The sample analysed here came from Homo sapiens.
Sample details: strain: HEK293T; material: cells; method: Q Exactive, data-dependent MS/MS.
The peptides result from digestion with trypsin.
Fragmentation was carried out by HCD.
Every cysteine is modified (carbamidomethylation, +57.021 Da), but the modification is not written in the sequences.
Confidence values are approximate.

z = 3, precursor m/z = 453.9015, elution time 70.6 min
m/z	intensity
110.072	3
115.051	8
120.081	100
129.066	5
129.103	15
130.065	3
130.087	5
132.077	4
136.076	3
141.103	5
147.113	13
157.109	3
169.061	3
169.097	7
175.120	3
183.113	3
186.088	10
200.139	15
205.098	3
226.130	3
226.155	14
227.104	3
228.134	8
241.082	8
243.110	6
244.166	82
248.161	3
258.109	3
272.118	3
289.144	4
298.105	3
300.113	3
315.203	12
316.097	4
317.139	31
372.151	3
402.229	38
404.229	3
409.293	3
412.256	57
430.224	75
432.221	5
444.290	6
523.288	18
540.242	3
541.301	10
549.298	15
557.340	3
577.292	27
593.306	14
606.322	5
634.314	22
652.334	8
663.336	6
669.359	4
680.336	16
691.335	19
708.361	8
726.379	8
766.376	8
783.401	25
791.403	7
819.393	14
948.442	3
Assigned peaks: {"147.113": "y1", "244.166": "y2", "315.203": "y3", "412.256": "y4", "541.301": "y5", "669.359": "y6", "726.379": "y7", "783.401": "y8", "317.139": "b2", "430.224": "b3", "577.292": "b4", "634.314": "b5", "691.335": "b6", "819.393": "b7", "948.442": "b8", "129.103": "y1-H2O", "130.087": "y1-NH3", "226.155": "y2-H2O", "523.288": "y5-H2O", "652.334": "y6-NH3", "766.376": "y8-NH3", "300.113": "b2-NH3", "402.229": "a3", "549.298": "a4", "606.322": "a5", "663.336": "a6", "791.403": "a7", "115.051": "internal GG", "141.103": "internal PA-CO", "169.097": "internal PA", "186.088": "internal GQ", "205.098": "internal FG", "227.104": "internal EP", "243.110": "internal GGQ", "258.109": "internal QE", "372.151": "internal GGQE", "120.081": "Imm-F"}
Ranking:
1. RCLFGGQEPAPK [high, 99%]
PTMs: only the fixed ones; Explained intensity: 83%; Protein match: Mitotic deacetylase-associated SANT domain protein (MIDEAS, Q6PJG2); Protein positions: 15-26; Precursor neutral mass: 1358.683 Da; Order not shown by the fragments: R1-C2